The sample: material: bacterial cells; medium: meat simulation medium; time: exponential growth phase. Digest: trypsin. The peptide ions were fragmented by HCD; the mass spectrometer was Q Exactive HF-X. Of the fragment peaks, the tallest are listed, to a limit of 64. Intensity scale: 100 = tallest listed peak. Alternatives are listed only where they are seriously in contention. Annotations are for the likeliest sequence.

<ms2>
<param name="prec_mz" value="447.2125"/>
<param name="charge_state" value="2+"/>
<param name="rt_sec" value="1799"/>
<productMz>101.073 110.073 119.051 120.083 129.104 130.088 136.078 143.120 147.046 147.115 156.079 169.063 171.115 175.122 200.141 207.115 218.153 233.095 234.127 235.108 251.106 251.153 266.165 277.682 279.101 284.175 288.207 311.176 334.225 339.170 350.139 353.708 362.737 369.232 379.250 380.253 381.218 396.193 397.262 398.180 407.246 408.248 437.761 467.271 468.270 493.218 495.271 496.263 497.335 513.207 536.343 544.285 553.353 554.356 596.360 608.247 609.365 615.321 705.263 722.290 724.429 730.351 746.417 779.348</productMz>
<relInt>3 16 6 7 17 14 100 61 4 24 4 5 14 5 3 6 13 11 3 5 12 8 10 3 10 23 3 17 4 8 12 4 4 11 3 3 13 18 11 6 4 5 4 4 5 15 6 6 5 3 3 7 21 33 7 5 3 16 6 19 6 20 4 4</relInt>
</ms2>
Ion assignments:
mz,ion
129.104,y1-H2O
130.088,y1-NH3
136.078,imm Y
147.115,y1
200.141,y2-H2O
218.153,y2
251.106,a2
279.101,b2
350.139,b3
381.218,y3
513.207,b4
544.285,y4
615.321,y5
730.351,y6
Proposed peptides: {"YDAYYAK": 0.99}
Modified residues: none
Chemical formula: C43H56N8O13
Calculated mass: 892.3967 Da
Precursor mass error: +15.4 ppm
Share of listed intensity explained: 37%
Cleavages seen: 6 of 6
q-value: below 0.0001
Precursor neutral mass: 892.410 Da
Order not shown by the fragments: none